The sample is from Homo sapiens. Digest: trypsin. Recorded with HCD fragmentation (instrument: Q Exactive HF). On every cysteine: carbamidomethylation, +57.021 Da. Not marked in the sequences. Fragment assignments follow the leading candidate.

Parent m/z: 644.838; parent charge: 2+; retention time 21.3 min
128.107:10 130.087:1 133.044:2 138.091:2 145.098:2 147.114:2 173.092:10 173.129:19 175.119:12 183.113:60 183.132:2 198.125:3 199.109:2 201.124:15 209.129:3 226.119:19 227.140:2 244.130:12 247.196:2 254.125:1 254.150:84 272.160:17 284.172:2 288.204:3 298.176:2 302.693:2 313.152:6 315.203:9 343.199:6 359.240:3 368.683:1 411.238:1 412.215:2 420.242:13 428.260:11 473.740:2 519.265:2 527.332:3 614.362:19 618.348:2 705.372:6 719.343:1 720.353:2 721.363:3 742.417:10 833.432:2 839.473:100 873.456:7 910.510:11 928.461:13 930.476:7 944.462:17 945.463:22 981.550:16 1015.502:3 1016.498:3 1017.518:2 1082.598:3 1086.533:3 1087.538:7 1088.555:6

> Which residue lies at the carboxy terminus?
Arginine, R.

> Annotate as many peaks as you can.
[(133.04, "immonium C(cam)"), (145.10, "TA-CO internal"), (173.09, "TA internal"), (173.13, "a2"), (175.12, "y1"), (183.11, "b2-H2O"), (201.12, "b2"), (226.12, "TAA-H2O internal"), (244.13, "TAA internal"), (254.15, "b3-H2O"), (272.16, "b3"), (288.20, "y2"), (313.15, "AP(+15.99)Q internal"), (315.20, "a4"), (343.20, "b4"), (359.24, "y3"), (473.74, "y8++"), (519.27, "y4"), (618.35, "y5"), (705.37, "y6"), (833.43, "y7"), (928.46, "y8-H2O"), (1017.52, "y9"), (1088.56, "y10")]

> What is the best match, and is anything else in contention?
- VTAAP(+15.99)QSVCALR: probable

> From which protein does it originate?
Alpha-2-macroglobulin (A2M, P01023), residues 587 to 598.

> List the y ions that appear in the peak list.
y1, y2, y3, y4, y5, y6, y7, y8, y9 and y10.

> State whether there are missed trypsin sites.
No.

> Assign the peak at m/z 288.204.
m/z: 288.204 | Ion: y2 | Description: the last 2 residues (LR), charge 1+